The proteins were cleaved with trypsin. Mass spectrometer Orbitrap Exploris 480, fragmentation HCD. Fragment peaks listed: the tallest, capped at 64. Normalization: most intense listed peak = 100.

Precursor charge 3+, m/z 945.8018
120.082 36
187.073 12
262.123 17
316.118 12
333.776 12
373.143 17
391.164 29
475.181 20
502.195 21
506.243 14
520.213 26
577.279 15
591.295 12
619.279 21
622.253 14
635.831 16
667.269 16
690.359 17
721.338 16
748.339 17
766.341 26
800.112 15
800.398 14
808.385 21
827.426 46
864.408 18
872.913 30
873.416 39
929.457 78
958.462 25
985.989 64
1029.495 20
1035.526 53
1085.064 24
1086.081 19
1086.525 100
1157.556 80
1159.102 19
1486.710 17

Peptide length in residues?
The peptide is 26 residues long.

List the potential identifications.
- FGGEEFVVILEETDLAGAMHLAEAMR, 99%

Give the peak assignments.
120.082 → Imm-F
187.073 → internal GE
262.123 → b3
316.118 → internal GEE
391.164 → b4
502.195 → b5-H2O
506.243 → y4
520.213 → b5
577.279 → y5
635.831 → y12++
667.269 → b6
690.359 → y6
748.339 → b7-H2O
766.341 → b7
808.385 → y15++
827.426 → y7
872.913 → y16++
873.416 → y16++ iso1
929.457 → y17++
958.462 → y8
985.989 → y18++
1029.495 → y9
1035.526 → y19++
1085.064 → y20++
1086.525 → y10
1157.556 → y11
1486.710 → y14

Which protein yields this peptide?
diguanylate cyclase (C3Y92_06670, A0A4P6HKB4, Solidesulfovibrio carbinolicus), residues 216 to 241.

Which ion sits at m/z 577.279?
The ion at m/z 577.279 is y5, corresponding to the last 5 residues (AEAMR), charge 1+.

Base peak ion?
m/z 1086.525 is due to y10, that is, the last 10 residues (GAMHLAEAMR), charge 1+.